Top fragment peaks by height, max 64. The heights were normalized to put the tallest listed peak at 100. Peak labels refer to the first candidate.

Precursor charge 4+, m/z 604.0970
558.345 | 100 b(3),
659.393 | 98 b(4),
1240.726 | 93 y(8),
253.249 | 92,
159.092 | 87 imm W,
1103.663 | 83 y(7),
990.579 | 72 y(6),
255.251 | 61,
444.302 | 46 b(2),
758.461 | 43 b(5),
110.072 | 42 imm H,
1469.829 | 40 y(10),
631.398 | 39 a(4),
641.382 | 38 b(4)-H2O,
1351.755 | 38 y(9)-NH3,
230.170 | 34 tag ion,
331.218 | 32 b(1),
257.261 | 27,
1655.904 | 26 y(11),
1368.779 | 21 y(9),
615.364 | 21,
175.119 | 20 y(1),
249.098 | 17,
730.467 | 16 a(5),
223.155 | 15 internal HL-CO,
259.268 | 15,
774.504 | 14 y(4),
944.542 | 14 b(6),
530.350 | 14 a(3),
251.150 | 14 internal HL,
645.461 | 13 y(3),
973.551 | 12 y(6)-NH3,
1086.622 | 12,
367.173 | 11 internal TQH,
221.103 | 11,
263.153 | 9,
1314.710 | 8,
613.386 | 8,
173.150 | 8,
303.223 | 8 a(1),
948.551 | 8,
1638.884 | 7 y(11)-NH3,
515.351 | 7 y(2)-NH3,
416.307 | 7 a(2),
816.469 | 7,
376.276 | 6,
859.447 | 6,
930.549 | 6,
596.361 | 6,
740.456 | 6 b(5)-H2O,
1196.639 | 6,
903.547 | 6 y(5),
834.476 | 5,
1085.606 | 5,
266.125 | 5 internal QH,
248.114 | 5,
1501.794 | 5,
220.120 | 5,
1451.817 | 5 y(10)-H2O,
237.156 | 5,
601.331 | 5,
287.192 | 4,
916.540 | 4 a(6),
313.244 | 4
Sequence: [TMT6plex]-TLNTVWTQHLSEEIK[TMT6plex]R 99%
Chemical formula: C102[13C]8H179N27[15N]2O31 | Intensity explained: 75% | Protein match: 60S ribosomal protein L3 (KIW84_065169, A0A9D4WFY5) | Residues: 101-116 | Neutral mass: 2412.359 Da | Residues whose order the peaks leave open: I14-K15

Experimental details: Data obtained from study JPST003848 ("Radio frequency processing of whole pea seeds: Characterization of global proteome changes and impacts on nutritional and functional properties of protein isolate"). Species sampled: Lathyrus oleraceus subsp. oleraceus. Conditions of this sample: material: seed protein isolate. Digestion enzyme: trypsin. For these measurements the instrument was Q Exactive.